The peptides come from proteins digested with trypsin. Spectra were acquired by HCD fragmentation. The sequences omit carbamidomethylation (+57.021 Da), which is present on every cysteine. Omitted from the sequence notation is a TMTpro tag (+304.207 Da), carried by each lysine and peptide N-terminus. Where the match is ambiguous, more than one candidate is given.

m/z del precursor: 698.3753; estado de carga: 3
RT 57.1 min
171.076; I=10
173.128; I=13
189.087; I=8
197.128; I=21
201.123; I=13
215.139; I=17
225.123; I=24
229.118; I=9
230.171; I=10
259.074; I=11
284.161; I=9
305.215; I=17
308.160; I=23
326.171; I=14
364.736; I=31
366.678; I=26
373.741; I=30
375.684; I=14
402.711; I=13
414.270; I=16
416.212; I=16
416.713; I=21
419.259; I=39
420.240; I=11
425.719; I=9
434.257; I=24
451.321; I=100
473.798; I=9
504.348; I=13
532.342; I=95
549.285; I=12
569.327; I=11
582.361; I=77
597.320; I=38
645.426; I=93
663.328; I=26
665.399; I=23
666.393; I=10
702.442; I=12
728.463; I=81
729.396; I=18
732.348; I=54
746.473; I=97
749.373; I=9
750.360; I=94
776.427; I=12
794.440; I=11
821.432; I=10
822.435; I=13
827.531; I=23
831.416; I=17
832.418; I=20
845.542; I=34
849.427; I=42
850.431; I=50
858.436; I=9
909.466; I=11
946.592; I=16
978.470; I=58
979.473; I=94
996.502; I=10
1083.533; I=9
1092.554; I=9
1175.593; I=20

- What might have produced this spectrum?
  NLLTVTSSDEM(+15.99)MK, near certain

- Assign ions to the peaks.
  - 451.32: y1 +K
- 582.36: y2 +M
- 729.40: y3 +M(+15.99)
- 858.44: y4 +E
- 419.26: b1 +N
- 532.34: b2 +L
- 645.43: b3 +L
- 746.47: b4 +T
- 845.54: b5 +V
- 946.59: b6 +T
- 665.40: y3-64
- 794.44: y4-64
- 909.47: y5-64
- 996.50: y6-64
- 1083.53: y7-64
- 728.46: b4-18
- 827.53: b5-18
- 504.35: a2
- 305.22: cleaved tag

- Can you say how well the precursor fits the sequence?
  That is an error of 0.0 ppm, since the calculated m/z is 698.3753.

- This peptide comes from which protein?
  DNA-dependent protein kinase catalytic subunit (PRKDC, P78527), residues 869 to 881.

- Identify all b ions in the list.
  b1, b2, b3, b4, b5 and b6.

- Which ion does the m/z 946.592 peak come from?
  m/z 946.592 is assigned as b6, that is, the first 6 residues (NLLTVT), charge 1+.